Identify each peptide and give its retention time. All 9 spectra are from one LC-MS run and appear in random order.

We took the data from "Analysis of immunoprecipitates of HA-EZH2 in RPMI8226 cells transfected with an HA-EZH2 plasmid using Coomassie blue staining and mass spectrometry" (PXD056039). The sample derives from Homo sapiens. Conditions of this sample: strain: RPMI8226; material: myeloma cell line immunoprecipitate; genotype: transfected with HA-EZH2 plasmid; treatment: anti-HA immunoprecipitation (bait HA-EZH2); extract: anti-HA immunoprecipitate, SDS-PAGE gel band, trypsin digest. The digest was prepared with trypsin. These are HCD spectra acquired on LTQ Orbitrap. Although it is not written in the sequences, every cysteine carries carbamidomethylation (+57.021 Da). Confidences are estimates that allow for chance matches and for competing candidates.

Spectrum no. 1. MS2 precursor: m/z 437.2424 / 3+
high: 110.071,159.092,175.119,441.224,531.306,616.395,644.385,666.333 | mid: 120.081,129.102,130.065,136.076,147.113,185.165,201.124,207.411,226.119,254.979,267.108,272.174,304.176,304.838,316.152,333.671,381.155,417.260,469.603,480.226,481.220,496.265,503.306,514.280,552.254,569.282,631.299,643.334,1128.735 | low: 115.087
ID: RFLNLPQHER 0.99
Fragment matches: b4 (531.31) | y5 (666.33) | a5 (616.40) | y3 (441.22) | H immonium (110.07) | b5 (644.39) | y1 (175.12) | y4 (569.28) | y5²⁺ (333.67) | F immonium (120.08) | b3 (417.26) | internal HE (267.11) | b2 (304.18) | y4-NH3 (552.25) | internal PQ (226.12) | b4-NH3 (514.28)
RT: 21.2 min

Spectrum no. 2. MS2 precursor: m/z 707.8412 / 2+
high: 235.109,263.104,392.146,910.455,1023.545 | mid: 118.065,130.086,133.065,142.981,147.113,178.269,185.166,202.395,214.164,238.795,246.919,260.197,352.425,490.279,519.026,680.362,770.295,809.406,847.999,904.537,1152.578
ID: DFELTEEQYIK 0.99
Fragment matches: a2 (235.11) | y7 (910.46) | b3 (392.15) | y8 (1023.55) | b2 (263.10) | y9 (1152.58) | y6 (809.41) | y5 (680.36) | y1 (147.11) | y2 (260.20) | y1-NH3 (130.09)
RT: 70.7 min

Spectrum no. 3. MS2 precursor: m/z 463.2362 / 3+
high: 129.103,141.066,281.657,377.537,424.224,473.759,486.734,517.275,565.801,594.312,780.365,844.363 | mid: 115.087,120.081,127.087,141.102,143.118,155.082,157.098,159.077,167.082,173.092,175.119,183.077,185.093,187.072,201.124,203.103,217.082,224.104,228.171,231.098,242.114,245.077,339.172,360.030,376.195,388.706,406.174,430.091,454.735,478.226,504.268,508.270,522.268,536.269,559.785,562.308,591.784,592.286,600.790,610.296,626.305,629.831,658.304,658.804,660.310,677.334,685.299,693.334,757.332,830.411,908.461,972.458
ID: EAGPSVAVDSSGRR 0.99
Fragment matches: y8²⁺ (424.22) | y10²⁺ (517.28) | y12²⁺ (594.31) | y9²⁺ (473.76) | y5²⁺ (281.66) | y11³⁺ (377.54) | y11²⁺ (565.80) | b2-H2O (183.08) | internal GP (155.08) | a2 (173.09) | y7²⁺ (388.71) | y1 (175.12) | internal GP-CO (127.09) | y10-H2O²⁺ (508.27) | y13²⁺ (629.83) | y5 (562.31) | y6-NH3 (660.31) | y6²⁺ (339.17) | internal GPS-H2O (224.10) | internal PS (185.09) | internal PS-H2O (167.08) | internal GPS (242.11) | y6 (677.33) | y8-NH3 (830.41) | internal PS-CO (157.10)
Apparently also in the isolation window: ADEVKSM(+15.99)FSSNR (3+, m/z 462.88): b2 (187.07) | y3 (376.20) | y5 (610.30) | y6 (757.33) | y7 (844.36) | y8 (972.46)
RT: 11.9 min

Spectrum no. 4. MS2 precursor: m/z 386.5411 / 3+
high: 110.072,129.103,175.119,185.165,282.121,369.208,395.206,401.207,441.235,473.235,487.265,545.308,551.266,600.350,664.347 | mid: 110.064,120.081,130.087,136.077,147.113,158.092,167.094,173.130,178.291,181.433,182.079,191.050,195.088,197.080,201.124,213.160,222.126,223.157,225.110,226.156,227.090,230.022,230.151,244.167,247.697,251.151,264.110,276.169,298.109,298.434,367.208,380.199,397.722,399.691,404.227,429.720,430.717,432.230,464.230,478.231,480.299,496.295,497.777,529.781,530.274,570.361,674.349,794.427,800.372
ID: VLSGHLM(+15.99)QTR 0.99
Fragment matches: y5-CH4SO (600.35) | y4-CH4SO (487.27) | H immonium (110.07) | a2 (185.17) | y8-CH4SO²⁺ (441.24) | y6-CH4SO²⁺ (369.21) | internal SGH (282.12) | y8²⁺ (473.24) | y6²⁺ (401.21) | y5 (664.35) | y1 (175.12) | y4 (551.27) | internal LSGH (395.21) | y9-CH4SO²⁺ (497.78) | y7²⁺ (429.72) | internal SGH-H2O (264.11) | y7-CH4SO (794.43) | y7-CH4SO²⁺ (397.72) | y9²⁺ (529.78) | y3 (404.23) | y2 (276.17) | b2 (213.16) | y1-NH3 (158.09) | y8-H2O²⁺ (464.23)
RT: 11.0 min

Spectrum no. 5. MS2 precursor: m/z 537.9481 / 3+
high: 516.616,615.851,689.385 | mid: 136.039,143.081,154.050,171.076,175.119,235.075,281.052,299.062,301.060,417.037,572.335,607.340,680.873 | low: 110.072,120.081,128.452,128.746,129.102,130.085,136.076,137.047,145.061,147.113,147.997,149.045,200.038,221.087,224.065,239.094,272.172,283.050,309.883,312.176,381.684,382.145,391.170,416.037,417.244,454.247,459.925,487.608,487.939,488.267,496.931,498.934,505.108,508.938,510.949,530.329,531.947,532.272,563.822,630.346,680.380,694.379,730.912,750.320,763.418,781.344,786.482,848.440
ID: SM(+15.99)FSSNRQKILER 0.99
Fragment matches: y11²⁺ (689.39) | y10²⁺ (615.85) | prec-CH4SO³⁺ (516.62) | b2 (235.08) | y11-NH3²⁺ (680.87) | y9²⁺ (572.34) | y1 (175.12) | b2-CH4SO (171.08) | y10-NH3²⁺ (607.34) | y11-H2O²⁺ (680.38) | F immonium (120.08) | y12³⁺ (508.94) | y4 (530.33) | y11³⁺ (459.93) | prec-H2O³⁺ (531.95) | y3 (417.24) | y9-NH3²⁺ (563.82) | y6 (786.48) | prec-NH3³⁺ (532.27) | b3 (382.15)
RT: 14.6 min

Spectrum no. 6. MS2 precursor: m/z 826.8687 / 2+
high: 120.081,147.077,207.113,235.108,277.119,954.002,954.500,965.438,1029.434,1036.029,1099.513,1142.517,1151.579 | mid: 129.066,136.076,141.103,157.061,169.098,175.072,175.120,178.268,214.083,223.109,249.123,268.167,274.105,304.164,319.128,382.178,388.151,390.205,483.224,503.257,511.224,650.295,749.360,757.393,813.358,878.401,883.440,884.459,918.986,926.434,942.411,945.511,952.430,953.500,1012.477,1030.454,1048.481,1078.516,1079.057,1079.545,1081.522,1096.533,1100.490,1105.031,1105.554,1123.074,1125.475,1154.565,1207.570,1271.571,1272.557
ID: AYFELSEYM(+15.99)QAER 0.99
Fragment matches: y8 (1029.43) | y8-CH4SO (965.44) | a2 (207.11) | y9 (1142.52) | F immonium (120.08) | b2 (235.11) | Y immonium (136.08) | y6 (813.36) | y7 (942.41) | b3 (382.18) | y9-CH4SO (1078.52) | y10 (1271.57) | b4 (511.22) | y6-CH4SO (749.36) | y10-CH4SO (1207.57) | y5 (650.30) | y7-CH4SO (878.40) | a4 (483.22) | y4 (503.26) | y1 (175.12) | internal FEL (390.21) | y2 (304.16)
RT: 66.0 min

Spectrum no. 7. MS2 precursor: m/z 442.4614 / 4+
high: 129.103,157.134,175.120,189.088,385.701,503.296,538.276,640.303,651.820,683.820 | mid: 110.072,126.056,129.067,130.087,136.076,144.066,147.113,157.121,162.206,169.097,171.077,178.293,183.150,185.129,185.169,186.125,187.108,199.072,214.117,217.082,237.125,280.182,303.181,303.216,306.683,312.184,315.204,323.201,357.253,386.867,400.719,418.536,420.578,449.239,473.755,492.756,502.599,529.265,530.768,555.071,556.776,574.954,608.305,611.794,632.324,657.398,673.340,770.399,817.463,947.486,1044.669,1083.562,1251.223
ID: AIDTSGM(+15.99)EEQEKEKR 0.99
Fragment matches: a2 (157.13) | y11²⁺ (683.82) | y11-CH4SO²⁺ (651.82) | y10²⁺ (640.30) | y8²⁺ (538.28) | y1 (175.12) | y10-CH4SO²⁺ (608.31) | y2 (303.22) | y9²⁺ (611.79) | y8-H2O²⁺ (529.27) | b2 (185.13) | y6 (817.46) | y7²⁺ (473.76) | y6-NH3²⁺ (400.72)
RT: 9.3 min

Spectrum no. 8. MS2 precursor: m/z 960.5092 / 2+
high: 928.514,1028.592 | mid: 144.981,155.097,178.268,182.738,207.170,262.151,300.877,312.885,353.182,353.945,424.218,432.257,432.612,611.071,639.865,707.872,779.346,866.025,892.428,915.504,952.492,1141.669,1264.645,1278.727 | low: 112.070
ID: (-17.03)-QQIAM(+15.99)AHLINQQIAVSR 0.99
Fragment matches: prec-CH4SO²⁺ (928.51) | y9 (1028.59) | y8 (915.50) | y10 (1141.67) | y11²⁺ (639.87) | y4 (432.26) | b3 (353.18) | b8 (892.43) | y11 (1278.73) | b7 (779.35) | b4 (424.22) | y2 (262.15)
RT: 60.4 min

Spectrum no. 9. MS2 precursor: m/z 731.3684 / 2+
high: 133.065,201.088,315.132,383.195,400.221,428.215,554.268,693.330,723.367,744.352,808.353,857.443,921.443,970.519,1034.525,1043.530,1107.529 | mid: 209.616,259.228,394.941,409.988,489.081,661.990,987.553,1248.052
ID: AENLLLDGDM(+15.99)NIK 0.99
Fragment matches: y8 (921.44) | b3 (315.13) | y9 (1034.53) | y7 (808.35) | y6 (693.33) | b4 (428.22) | y7-CH4SO (744.35) | b2 (201.09) | y9-CH4SO (970.52) | a4 (400.22) | y8-CH4SO (857.44)
RT: 54.2 min